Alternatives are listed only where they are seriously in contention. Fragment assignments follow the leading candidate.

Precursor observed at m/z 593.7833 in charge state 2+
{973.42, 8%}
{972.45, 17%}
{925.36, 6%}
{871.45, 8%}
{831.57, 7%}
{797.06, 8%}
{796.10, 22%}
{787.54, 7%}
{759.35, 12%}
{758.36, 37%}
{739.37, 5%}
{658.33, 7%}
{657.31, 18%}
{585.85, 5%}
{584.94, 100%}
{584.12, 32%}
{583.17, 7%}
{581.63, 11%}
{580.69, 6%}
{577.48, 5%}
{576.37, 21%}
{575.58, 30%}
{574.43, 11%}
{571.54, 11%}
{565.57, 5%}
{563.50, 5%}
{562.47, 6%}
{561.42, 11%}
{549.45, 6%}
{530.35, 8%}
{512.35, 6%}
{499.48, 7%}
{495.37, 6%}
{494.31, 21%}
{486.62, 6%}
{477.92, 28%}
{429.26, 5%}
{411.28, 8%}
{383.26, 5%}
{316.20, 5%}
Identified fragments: [(584.94, "precursor-H2O++"), (758.36, "y_6"), (477.92, "y_8-H2O++"), (494.31, "y_4"), (657.31, "y_5"), (972.45, "y_8"), (759.35, "y_6 iso1"), (530.35, "b_5"), (871.45, "y_7"), (973.42, "y_8 iso1"), (411.28, "b_4-H2O"), (658.33, "y_5 iso1"), (495.37, "y_4 iso1"), (512.35, "b_5-H2O"), (316.20, "b_3"), (429.26, "b_4")]
Peptide call: VDTLTYSMEK, probability 0.99
Chemical formula: C51H83N11O19S
Calculated monoisotopic mass: 1185.5587 Da
Matched intensity: 54%
Bond coverage: 5 of 9
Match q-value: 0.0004
Measured neutral mass: 1185.552 Da
Residues the ladder does not order: V1-D2, S7-K10

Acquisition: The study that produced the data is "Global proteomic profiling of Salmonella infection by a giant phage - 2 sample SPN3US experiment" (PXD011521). Digestion protease: trypsin. Analysis was carried out on LTQ Orbitrap Velos. Fragments were measured at unit resolution, so match them within 0.5 m/z.